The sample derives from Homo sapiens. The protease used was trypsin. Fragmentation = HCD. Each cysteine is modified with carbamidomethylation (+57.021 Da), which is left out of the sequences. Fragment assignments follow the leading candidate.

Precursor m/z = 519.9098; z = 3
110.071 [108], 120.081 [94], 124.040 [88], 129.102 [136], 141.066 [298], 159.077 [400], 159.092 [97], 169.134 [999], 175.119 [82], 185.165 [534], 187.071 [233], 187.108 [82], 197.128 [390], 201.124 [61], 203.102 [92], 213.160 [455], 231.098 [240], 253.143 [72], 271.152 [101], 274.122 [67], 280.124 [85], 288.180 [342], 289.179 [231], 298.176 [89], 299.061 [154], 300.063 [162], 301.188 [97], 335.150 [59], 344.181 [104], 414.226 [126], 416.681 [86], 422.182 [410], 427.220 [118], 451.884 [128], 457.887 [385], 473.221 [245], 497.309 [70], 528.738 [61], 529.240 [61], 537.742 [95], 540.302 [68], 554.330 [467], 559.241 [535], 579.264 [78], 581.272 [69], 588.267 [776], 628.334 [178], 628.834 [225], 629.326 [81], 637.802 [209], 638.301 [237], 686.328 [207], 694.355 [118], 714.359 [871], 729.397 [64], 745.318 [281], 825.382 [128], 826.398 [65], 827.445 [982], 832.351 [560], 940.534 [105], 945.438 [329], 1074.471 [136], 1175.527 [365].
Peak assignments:
y9(2+) 588.267
y6 832.351
y4 559.241
y3 422.182
a2 159.077
y11(3+) 457.887
y9 1175.527
y7 945.438
y5 745.318
y7(2+) 473.221
y10(2+) iso1 638.301
b2 187.071
y10(2+) 637.802
y11(2+) 686.328
y8 1074.471
EPVT internal 427.220
imm H 110.071
TEL internal 344.181
imm W 159.092
y8(2+) 537.742
PVT internal 298.176
y6(2+) 416.681
y4(2+) 280.124
y1 175.119
y9-H2O(2+) 579.264
PVTEL internal 540.302
y8-H2O(2+) iso1 529.240
y8-H2O(2+) 528.738
y2 335.150
Suggested sequence: GEPVTELSWHSCR
Certainty: very strong
Competing matches: nothing close
PTMs: only the fixed ones
Chemical formula: C66H100N20O22S
Calculated monoisotopic mass: 1556.7042 Da
Precursor error: +2.2 ppm
Protein: STAGA complex 65 subunit gamma (SUPT7L, O94864)
Protein positions: 143-155
Protein's organism: Homo sapiens
Precursor neutral mass: 1556.708 Da
Order not shown by the fragments: G1-E2